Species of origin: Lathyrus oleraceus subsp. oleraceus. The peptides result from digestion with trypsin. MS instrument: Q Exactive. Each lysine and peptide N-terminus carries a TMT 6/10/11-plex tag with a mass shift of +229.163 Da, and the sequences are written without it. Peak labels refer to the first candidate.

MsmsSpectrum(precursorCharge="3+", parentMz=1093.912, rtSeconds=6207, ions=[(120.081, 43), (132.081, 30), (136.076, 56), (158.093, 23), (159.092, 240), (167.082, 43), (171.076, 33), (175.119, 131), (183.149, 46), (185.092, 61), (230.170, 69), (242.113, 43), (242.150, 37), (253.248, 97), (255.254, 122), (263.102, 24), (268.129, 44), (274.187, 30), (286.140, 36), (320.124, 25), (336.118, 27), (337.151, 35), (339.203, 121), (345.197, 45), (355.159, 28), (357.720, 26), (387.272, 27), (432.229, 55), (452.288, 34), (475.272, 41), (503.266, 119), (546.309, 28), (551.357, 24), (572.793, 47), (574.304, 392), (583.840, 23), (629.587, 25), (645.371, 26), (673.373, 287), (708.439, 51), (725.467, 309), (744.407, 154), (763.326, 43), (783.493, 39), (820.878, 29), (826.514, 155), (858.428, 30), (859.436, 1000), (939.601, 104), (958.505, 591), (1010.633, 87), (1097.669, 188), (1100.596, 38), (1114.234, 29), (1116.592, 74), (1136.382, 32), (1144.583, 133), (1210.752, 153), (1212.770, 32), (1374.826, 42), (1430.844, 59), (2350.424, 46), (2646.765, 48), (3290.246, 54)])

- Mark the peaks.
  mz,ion
120.081,imm. F
136.076,imm. Y
158.093,y1-NH3
159.092,imm. W
167.082,internal-PS-H2O
175.119,y1
185.092,internal-PS
230.170,intact tag
242.150,internal-LQ
263.102,internal-FD
274.187,y2
286.140,internal-VAD
320.124,internal-FDG
336.118,internal-DGY
339.203,internal-PLQ
345.197,b1
387.272,y3
432.229,b2
452.288,internal-PLQL
475.272,a3
503.266,b3
546.309,a4
551.357,internal-PLQLV
574.304,b4
673.373,b5
708.439,y6-NH3
725.467,y6
744.407,b6
826.514,y7
859.436,b7
939.601,y8
958.505,b8
1010.633,y9
1097.669,y10
1116.592,a9
1144.583,b9
1210.752,y11
1430.844,y13

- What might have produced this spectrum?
    DSAAVADVWPSTSAFDGYLSALTPLQLVR 0.99

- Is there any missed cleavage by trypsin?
  There are none.

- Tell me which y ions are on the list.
  y1, y2, y3, y6, y7, y8, y9, y10, y11 and y13.